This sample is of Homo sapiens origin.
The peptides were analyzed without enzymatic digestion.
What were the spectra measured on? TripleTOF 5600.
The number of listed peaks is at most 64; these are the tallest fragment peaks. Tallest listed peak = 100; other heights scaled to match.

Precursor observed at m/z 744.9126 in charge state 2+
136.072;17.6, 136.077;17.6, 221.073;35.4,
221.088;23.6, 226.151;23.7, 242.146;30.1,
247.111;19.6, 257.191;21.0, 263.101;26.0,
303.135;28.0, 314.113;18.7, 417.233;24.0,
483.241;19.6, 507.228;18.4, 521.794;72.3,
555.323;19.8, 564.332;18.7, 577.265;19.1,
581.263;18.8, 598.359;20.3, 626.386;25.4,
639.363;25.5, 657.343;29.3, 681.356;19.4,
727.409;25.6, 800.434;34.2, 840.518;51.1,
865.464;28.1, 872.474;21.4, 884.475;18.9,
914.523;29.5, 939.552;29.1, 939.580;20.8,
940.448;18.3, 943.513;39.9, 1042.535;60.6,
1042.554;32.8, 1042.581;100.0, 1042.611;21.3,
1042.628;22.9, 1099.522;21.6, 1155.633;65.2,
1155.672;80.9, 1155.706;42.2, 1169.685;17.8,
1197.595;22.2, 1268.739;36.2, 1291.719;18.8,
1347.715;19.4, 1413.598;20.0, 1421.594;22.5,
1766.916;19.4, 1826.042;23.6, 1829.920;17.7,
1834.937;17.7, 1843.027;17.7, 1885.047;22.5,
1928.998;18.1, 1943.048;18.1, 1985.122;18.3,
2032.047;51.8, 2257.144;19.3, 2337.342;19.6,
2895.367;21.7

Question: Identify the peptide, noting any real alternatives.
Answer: LQANKATLVCLISD (confidence 0.99)

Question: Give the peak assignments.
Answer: 221.073 -> y2, 242.146 -> b2, 521.794 -> b10^2, 555.323 -> b5, 598.359 -> a6, 626.386 -> b6, 727.409 -> b7, 840.518 -> b8, 939.552 -> b9, 1042.581 -> b10, 1155.672 -> b11, 1268.739 -> b12